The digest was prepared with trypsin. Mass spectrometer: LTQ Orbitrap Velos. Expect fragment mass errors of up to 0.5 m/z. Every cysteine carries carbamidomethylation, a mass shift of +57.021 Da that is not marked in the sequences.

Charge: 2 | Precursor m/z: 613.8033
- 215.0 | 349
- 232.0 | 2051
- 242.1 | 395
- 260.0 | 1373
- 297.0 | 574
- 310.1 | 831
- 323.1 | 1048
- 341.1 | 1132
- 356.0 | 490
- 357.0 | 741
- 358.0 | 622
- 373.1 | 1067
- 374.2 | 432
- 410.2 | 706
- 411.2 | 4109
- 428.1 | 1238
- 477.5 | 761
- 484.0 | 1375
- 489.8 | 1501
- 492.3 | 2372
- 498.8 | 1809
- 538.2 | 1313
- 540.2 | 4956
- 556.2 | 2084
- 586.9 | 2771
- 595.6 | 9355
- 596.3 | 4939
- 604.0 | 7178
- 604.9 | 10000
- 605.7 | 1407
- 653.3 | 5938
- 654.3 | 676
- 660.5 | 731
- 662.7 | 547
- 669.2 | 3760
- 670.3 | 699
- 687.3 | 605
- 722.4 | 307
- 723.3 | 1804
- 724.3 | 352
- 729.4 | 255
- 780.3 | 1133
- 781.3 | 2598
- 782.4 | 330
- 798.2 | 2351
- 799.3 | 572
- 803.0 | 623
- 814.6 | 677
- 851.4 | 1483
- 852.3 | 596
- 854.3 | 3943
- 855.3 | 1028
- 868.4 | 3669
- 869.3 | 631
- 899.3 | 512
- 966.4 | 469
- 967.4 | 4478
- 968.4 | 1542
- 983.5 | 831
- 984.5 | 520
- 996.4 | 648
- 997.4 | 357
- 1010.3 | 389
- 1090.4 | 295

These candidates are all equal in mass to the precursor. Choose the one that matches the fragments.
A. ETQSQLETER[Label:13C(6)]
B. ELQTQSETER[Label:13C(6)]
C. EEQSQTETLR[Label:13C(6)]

Answer: A
b and y ions with a match: 9 for A, 6 for B and 1 for C.

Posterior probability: 0.99
What each peak is:
310.1,y2
411.2,y3
540.2,y4
653.3,y5
781.3,y6
868.4,y7
996.4,y8
498.8,y8(2+)
687.3,b6
851.4,y7-17
489.8,y8-18(2+)
341.1,b3-18
428.1,b4-18
556.2,b5-18
669.2,b6-18
798.2,b7-18
899.3,b8-18
604.9,parent-18(2+)
654.3,y5 isotope
782.4,y6 isotope
852.3,y7-17 isotope
869.3,y7 isotope
997.4,y8 isotope